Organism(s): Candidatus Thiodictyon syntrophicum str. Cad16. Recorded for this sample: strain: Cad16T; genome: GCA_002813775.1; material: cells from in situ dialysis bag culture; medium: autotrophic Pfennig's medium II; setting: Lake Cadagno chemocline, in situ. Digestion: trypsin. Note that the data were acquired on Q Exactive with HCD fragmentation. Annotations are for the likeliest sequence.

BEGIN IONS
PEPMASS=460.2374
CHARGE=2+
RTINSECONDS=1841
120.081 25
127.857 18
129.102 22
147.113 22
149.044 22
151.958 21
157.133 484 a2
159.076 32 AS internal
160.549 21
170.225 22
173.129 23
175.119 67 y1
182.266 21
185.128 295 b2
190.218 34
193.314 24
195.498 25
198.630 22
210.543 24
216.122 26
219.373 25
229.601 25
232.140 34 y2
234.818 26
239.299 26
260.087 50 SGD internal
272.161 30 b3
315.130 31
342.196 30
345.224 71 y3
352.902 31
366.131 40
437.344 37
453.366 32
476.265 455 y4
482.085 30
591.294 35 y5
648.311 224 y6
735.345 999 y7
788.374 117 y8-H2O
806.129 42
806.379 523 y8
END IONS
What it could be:
- IASGDMLGR | 99%
Mods: none | Elemental formula: C37H66N12O13S | Matched intensity: 82% | Backbone bonds with an ion: 8 of 8 | Species: Candidatus Thiodictyon | Measured neutral mass: 918.460 Da